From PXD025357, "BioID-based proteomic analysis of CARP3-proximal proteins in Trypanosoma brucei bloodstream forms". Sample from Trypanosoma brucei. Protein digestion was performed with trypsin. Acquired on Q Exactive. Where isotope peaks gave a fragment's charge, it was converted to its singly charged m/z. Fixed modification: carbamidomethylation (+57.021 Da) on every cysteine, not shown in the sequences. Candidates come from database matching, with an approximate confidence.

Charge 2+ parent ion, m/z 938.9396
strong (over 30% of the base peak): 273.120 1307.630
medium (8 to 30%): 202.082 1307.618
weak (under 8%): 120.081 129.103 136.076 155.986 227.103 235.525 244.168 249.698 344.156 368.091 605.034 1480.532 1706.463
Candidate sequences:
  SNAAPEPPCASASEFLTK	60%
Observed mass: 1875.865 Da
Fragment annotation: 1307.630 -> y12, 202.082 -> b2 +SN, 273.120 -> b3 +A, 344.156 -> b4 +A, 129.103 -> y1-H2O, 227.103 -> int(PE), 120.081 -> Imm-F